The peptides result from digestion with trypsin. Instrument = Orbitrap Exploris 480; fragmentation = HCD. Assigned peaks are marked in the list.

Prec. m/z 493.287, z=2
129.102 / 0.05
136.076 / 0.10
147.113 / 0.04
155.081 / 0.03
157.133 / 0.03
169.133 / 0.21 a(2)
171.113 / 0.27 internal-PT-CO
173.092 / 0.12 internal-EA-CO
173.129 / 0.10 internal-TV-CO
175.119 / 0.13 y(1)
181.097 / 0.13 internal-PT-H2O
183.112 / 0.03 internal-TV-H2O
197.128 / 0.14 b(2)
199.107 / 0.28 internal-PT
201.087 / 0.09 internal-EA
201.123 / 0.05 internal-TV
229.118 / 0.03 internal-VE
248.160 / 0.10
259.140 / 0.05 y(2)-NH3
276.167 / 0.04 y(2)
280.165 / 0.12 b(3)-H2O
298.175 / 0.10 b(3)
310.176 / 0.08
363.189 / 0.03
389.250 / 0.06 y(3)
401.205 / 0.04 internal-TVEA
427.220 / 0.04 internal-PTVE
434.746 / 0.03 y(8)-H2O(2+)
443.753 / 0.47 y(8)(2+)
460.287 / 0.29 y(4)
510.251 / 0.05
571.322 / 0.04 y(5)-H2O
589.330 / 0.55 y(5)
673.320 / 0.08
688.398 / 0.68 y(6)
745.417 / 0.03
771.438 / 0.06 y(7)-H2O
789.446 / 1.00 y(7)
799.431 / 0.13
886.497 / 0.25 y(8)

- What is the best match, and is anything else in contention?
  VPTVEAITR (prob. 0.99)

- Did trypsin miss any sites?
  No missed cleavages.